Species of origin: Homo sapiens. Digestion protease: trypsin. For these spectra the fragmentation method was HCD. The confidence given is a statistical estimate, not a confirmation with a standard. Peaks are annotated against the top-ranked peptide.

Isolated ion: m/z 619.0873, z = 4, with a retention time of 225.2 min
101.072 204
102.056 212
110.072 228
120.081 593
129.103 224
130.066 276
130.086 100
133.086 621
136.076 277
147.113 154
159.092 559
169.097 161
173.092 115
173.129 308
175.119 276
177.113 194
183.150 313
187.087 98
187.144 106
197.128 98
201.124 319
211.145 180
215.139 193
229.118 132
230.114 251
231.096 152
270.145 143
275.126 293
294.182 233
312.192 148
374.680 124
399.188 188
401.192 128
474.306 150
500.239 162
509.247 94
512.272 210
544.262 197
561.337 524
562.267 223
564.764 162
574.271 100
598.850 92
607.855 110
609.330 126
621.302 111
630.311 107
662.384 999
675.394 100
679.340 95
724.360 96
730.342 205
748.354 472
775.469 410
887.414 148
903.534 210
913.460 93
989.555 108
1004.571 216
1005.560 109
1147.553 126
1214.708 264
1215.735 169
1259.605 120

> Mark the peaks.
{"101.072": "immonium Q", "102.056": "immonium E", "110.072": "immonium H", "159.092": "immonium W", "169.097": "internal PA", "173.092": "internal AT", "173.129": "internal VT-CO", "175.119": "y1", "183.150": "internal LP-CO", "187.144": "internal IT-CO", "197.128": "internal IT-H2O", "201.124": "internal VT", "211.145": "internal LP", "215.139": "internal IT", "230.114": "internal TQ", "231.096": "internal TE", "270.145": "internal PAT", "275.126": "b2", "294.182": "internal PIT-H2O", "312.192": "internal PIT", "374.680": "b6++", "399.188": "internal PATE", "474.306": "y4", "500.239": "b9-H2O++", "509.247": "b9++", "512.272": "internal PATEL", "544.262": "b5-H2O", "561.337": "y5", "562.267": "b5", "564.764": "b10-H2O++", "598.850": "y11-H2O++", "607.855": "y11++", "621.302": "b11-H2O++", "630.311": "b11++", "662.384": "y6", "730.342": "b6-H2O", "748.354": "b6", "775.469": "y7", "903.534": "y8", "1004.571": "y9", "1214.708": "y11", "1259.605": "b11"}

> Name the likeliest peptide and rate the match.
HHSVTWPATELPITQLTSSIVR
Assignment confidence: 0.99

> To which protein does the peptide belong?
FAD-dependent oxidoreductase domain-containing protein 2 (FOXRED2, Q8IWF2), residues 417 to 438.

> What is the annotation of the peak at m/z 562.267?
The signal at m/z 562.267 is annotated b5: the first 5 residues (HHSVT), charge 1+.